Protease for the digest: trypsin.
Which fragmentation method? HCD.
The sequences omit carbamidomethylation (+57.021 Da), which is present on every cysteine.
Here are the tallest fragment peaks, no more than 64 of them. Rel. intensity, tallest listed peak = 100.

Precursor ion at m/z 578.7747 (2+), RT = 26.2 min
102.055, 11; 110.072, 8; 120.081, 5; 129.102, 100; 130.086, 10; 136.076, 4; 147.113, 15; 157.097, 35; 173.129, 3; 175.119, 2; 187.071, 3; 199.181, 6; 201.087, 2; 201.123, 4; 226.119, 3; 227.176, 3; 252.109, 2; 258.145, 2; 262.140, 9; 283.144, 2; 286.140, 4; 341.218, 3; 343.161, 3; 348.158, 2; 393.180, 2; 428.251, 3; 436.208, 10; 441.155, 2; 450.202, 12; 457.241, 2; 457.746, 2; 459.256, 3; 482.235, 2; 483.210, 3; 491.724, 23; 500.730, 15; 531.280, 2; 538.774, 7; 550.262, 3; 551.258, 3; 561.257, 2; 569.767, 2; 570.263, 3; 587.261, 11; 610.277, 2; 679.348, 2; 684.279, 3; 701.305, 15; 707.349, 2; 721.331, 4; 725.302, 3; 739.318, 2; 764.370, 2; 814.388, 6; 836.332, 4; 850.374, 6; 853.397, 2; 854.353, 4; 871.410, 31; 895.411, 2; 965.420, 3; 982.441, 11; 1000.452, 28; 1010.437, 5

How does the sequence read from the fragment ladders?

The 2+ precursor ion, m/z 578.7747, has neutral mass 1155.535 Da.

We read the y series from the C-terminus, starting from water plus a proton (19.018):
y1 147.113: +128.095 = K
y2 262.140: +115.027 = D
y3 393.180: +131.040 = M
y4 450.202: +57.022 = G
y5 587.261: +137.059 = H
y6 701.305: +114.044 = N
y7 814.388: +113.083 = L/I
y8 871.410: +57.022 = G
y9 1000.452: +129.042 = a mass that would fit E
Mass difference, last y ion to MH+: 156.09 = a gap that could be R, or G + V

Take a proton (1.007) as the start and read the b series from the N-terminus:
b? 157.097: +156.090 = a gap that could be R, or G + V
b? 286.140: +129.043 = a mass that would fit E
b? 343.161: +57.021 = G
b? 707.349: +364.188 = a gap, left open
b? 764.370: +57.021 = G
b? 895.411: +131.041 = M
b? 1010.437: +115.026 = D
Mass difference, last b ion to MH+ minus H2O: 128.09 = K

Result: [156.090 Da][129.043 Da]GLNHGMDK, incomplete where a mass is shown. Mass does not tell L from I, so L stands for either.

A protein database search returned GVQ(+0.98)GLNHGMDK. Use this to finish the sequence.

- GV: calculated 156.090, observed 156.090
- Q(+0.98): calculated 129.043, observed 129.043
Its calculated mass is 1155.534 Da, and the precursor gives 1155.535.

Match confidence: near certain
Fragment annotation:
110.072 Imm-H
129.102 a2
130.086 y1-NH3
147.113 y1
157.097 b2
187.071 Q(+0.98)G internal
252.109 NH internal
258.145 a3
262.140 y2
286.140 b3
343.161 b4
393.180 y3
436.208 y8++
441.155 HGMD internal
450.202 y4
491.724 y9-H2O++
500.730 y9++
550.262 y10++
569.767 prec-H2O++
570.263 prec-NH3++
587.261 y5
679.348 a7
684.279 y6-NH3
701.305 y6
707.349 b7
764.370 b8
814.388 y7
853.397 y8-H2O
871.410 y8
895.411 b9
982.441 y9-H2O
1000.452 y9
1010.437 b10